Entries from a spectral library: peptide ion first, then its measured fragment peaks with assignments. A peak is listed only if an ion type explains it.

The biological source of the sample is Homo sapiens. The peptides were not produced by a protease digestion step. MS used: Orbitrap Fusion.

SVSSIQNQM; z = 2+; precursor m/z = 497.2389
84.0439 186 = immonium Q-NH3
86.0961 434 = immonium L/I
87.0548 134 = immonium N
101.0707 161 = immonium Q
104.0526 92 = immonium M
150.0581 206 = y1
159.1125 999 = a2
187.1073 472 = b2
242.1496 80 = IQ internal
243.1083 113 = QN internal
260.1059 116 = y2-H2O
261.0897 73 = y2-NH3
274.1400 74 = b3
278.1174 56 = y2
343.1609 92 = b4-H2O
375.1324 109 = y3-NH3
392.1591 187 = y3
446.2623 94 = a5
456.2455 146 = b5-H2O
474.2563 65 = b5
488.7227 85 = p-NH3++
503.1923 82 = y4-NH3
520.2197 205 = y4
602.3168 132 = b6
790.3422 135 = y7-NH3
807.3668 343 = y7
844.4123 290 = b8
Confidence: confident

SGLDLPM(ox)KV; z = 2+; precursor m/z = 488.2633
84.0803 34 = immonium K-NH3
86.0962 413 = immonium L/I
118.0859 41 = y1
145.0605 35 = b2
229.1558 11 = y2-NH3
240.1344 11 = b3-H2O
246.1813 41 = y2
258.1447 44 = b3
286.1403 16 = GLD internal
355.1607 13 = b4-H2O
373.1715 53 = b4
373.1913 45 = PM(ox)K internal
393.2166 23 = y3
416.2371 23 = y7++
426.2714 62 = y4-CH4SO
458.2620 25 = a5
468.2437 15 = b5-H2O
486.2576 69 = b5
490.2702 318 = y4
539.3554 23 = y5-CH4SO
603.3547 74 = y5
654.3837 32 = y6-CH4SO
718.3827 196 = y6
824.4896 11 = y8-CH4SO
831.4651 22 = y7
858.4323 26 = b8
888.4854 19 = y8
975.5176 999 = p
Confidence: confident

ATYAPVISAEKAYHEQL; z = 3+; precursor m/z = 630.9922
110.0710 13 = immonium H
136.0757 135 = immonium Y
145.0971 55 = a2
169.0972 13 = AP internal
169.1337 68 = PV-CO internal
173.0923 77 = b2
197.1287 63 = PV internal
207.1132 21 = YA-CO internal
235.1083 17 = YA internal
237.1235 22 = TY-CO internal
242.1502 12 = y2-H2O
265.1187 11 = TY internal
267.1094 14 = HE internal
268.1661 12 = APV internal
310.2130 15 = PVI internal
318.1451 72 = b3-H2O
336.1560 27 = b3
372.1678 10 = y6-NH3++
407.1933 46 = b4
526.2632 26 = y4
689.3257 16 = y5
760.3643 21 = y6
888.4545 21 = y7
1017.4983 24 = y8
1088.5363 27 = y9
1157.5562 28 = y10-H2O
1175.5679 123 = y10
1288.6503 107 = y11
1387.7196 24 = y12
1467.7612 24 = y13-NH3
1484.7661 666 = y13
1555.8120 275 = y14
1718.8749 999 = y15
1819.9226 62 = y16
1890.9620 781 = p
Confidence: confident

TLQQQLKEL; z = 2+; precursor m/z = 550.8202
84.0438 35 = immonium E-H2O
84.0811 73 = immonium K-NH3
86.0966 116 = immonium L/I
101.0712 60 = immonium Q
102.0549 14 = immonium E
132.1022 60 = y1
187.1448 163 = a2
197.1290 11 = b2-H2O
215.1399 33 = b2
243.1349 42 = y2-H2O
343.1982 13 = b3
389.2418 42 = y3
434.7489 15 = y7-H2O++
443.7531 12 = y7++
502.3271 16 = y4
541.8157 13 = p-H2O++
599.3180 11 = b5
613.3538 14 = y5-NH3
712.4011 32 = b6
741.4173 13 = y6-NH3
758.4398 17 = y6
840.4961 23 = b7
868.4930 21 = y7-H2O
869.4776 44 = y7-NH3
886.5005 77 = y7
969.5509 88 = b8
1100.6372 999 = p
Confidence: confident

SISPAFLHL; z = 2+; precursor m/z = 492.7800
86.0961 999 = immonium L/I
110.0710 61 = immonium H
120.0807 15 = immonium F
132.1019 92 = y1
173.1285 296 = a2
201.1236 137 = b2
251.1507 29 = y2-H2O
256.1295 18 = SPA internal
269.1610 83 = y2
288.1556 49 = b3
316.1660 28 = PAF internal
382.2448 20 = y3
483.7740 32 = p-H2O++
529.3145 16 = y4
566.3082 15 = PAFLH internal
600.3510 37 = y5
697.4023 243 = y6
784.4341 546 = y7
Confidence: confident